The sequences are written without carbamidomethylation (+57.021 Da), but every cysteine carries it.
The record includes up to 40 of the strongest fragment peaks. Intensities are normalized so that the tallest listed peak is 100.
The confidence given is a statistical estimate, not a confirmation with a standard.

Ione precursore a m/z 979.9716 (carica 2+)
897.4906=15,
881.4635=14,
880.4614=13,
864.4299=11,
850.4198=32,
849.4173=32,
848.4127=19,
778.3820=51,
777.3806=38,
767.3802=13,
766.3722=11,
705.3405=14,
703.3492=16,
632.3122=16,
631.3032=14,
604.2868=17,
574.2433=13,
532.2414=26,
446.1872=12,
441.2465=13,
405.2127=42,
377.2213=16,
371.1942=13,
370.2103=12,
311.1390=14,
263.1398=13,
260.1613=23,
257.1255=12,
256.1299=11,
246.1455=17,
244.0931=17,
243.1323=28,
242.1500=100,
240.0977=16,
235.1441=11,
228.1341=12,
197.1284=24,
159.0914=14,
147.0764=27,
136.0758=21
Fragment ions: 136.08 [imm. Y], 159.09 [imm. W], 242.15 [b3+], 243.13 [y2-NH3+], 260.16 [y2+], 370.21 [y3-H2O+], 371.19 [y3-NH3+], 405.21 [b4+], 446.19 [int TTDQ], 604.29 [y5+], 705.34 [y6+], 864.43 [b9-H2O+]
Best match: AAVYVGSFSWWTTDQQL, 90%
Mods: none | Molecular formula: C92H127N21O27 | Calculated monoisotopic mass: 1957.9210 Da | Error: +3.9 ppm | Explained intensity: 37% | Bond coverage: 5 of 16 | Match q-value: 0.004 | Measured neutral mass: 1957.929 Da | Termini: one end was not made by the enzyme

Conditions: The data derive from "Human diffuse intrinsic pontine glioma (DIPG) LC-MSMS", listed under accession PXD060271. The analysed material came from Homo sapiens. The sample: material: cells; extract: anti-Flag immunoprecipitation. enzyme=trypsin. Measured on Q Exactive HF (HCD).